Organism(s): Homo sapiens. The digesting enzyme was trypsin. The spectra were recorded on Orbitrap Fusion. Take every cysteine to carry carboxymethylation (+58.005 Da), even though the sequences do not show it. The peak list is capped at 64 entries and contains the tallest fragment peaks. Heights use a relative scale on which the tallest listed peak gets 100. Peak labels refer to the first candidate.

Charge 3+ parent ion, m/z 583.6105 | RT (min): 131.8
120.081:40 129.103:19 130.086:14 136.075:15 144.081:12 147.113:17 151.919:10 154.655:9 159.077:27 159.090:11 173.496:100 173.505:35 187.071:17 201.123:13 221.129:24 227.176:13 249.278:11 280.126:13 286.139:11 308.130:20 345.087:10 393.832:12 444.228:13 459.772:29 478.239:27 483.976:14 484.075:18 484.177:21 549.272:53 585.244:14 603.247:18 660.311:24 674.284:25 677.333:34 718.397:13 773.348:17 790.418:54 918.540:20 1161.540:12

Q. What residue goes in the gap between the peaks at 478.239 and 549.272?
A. The match is alanine (A): gap 71.033, residue mass 71.037.

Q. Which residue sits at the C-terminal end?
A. K (lysine).

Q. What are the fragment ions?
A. [(147.113, "y1 +K"), (308.130, "y2 +C"), (478.239, "y4 +AV"), (549.272, "y5 +A"), (677.333, "y6 +Q"), (790.418, "y7 +L"), (187.071, "b2 +DA"), (674.284, "b7"), (129.103, "y1-H2O"), (130.086, "y1-NH3"), (660.311, "y6-NH3"), (159.077, "a2"), (286.139, "int DAV"), (603.247, "int PEGGFD"), (120.081, "immonium F")]

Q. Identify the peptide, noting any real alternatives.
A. {"DAPEGGFDAVLQAAVCK": "very strong"}

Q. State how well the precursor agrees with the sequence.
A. Calculation gives m/z 583.6102, hence an error of +0.6 ppm.

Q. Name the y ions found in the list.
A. y1, y2, y4, y5, y6 and y7.

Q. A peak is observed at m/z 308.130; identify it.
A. Peak m/z 308.130 -> y2: the last 2 residues (CK), charge 1+.

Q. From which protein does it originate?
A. Integrin beta-5 (ITGB5, P18084), residues 244 to 260.